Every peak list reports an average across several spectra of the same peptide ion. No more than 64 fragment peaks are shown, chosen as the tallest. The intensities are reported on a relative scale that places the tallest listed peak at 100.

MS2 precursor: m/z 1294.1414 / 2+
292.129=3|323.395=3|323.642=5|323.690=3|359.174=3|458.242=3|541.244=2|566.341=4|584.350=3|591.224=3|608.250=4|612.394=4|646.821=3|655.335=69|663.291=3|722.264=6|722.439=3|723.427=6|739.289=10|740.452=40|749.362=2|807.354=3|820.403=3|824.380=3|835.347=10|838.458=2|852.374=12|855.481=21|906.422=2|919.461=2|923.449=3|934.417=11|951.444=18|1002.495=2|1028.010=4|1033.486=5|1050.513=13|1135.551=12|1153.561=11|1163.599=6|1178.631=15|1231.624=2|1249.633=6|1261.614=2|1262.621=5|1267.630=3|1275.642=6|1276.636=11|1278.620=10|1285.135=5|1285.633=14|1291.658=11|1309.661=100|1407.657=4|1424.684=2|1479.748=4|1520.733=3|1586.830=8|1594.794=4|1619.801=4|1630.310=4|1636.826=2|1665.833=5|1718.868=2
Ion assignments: y5 612.394, y6 740.452, y7 855.481, y11 1309.661, y11++ 655.335, y12 1424.684, y14 1636.826, b5 608.250, b6 739.289, b7 852.374, b8 951.444, b9 1050.513, b10 1163.599, b11 1278.620, y6-NH3 723.427, y7-NH3 838.458, y11-H2O 1291.658, y11-NH3++ 646.821, y12-NH3 1407.657, y13-NH3 1520.733, y14-NH3 1619.801, y15-NH3 1718.868, b5-NH3 591.224, b6-NH3 722.264, b7-NH3 835.347, b8-NH3 934.417, b9-NH3 1033.486, a7 824.380, a8 923.449, parent-H2O++ 1285.135, parent-NH3++ 1285.633, internal YQ 292.129, internal NML 359.174, internal NMLV 458.242
Shortlist:
1. AMYQNMLVVIDPNQDDQPALRR (0.90)
PTMs: none
Elemental formula: C110H179N33O35S2
Monoisotopic mass: 2586.2683 Da
Matched intensity: 75%
Bonds covered: 10 of 21
Stretches of unproven order: A1-N5, P12-D15, P18-R22

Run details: In terms of species, the sample is from Escherichia coli. Fragmented using HCD.